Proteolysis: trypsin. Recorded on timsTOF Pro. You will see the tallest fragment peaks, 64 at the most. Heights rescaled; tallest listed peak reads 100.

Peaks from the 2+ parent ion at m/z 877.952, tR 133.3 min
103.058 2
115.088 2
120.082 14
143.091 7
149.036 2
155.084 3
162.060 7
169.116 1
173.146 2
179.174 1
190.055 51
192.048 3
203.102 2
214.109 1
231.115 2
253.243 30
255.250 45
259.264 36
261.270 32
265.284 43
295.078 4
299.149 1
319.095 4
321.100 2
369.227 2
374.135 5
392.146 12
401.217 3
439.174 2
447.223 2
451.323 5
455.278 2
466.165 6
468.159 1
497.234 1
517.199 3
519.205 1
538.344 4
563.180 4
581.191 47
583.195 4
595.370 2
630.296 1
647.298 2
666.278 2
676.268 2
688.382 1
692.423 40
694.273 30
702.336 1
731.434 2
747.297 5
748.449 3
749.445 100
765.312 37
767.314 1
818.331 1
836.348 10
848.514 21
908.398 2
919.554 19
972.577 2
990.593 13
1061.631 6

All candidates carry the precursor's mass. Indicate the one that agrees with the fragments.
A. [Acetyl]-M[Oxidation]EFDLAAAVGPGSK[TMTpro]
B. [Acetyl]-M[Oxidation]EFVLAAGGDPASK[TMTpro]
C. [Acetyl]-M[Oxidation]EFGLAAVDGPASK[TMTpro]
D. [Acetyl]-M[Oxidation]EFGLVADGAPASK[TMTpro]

Choice A ([Acetyl]-M[Oxidation]EFDLAAAVGPGSK[TMTpro]).

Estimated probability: 0.99
Fragment assignments: [(120.08, "Imm-F"), (162.06, "a1"), (190.06, "b1"), (319.10, "b2"), (374.14, "EFD-18 internal"), (392.15, "EFD internal"), (447.22, "FDLA internal"), (451.32, "y1"), (466.17, "b3"), (538.34, "y2"), (563.18, "b4-18"), (581.19, "b4"), (595.37, "y3"), (666.28, "a5"), (676.27, "b5-18"), (692.42, "y4"), (694.27, "b5"), (731.43, "y5-18"), (747.30, "b6-18"), (749.45, "y5"), (765.31, "b6"), (818.33, "b7-18"), (836.35, "b7"), (848.51, "y6"), (919.55, "y7"), (972.58, "y8-18"), (990.59, "y8"), (1061.63, "y9")]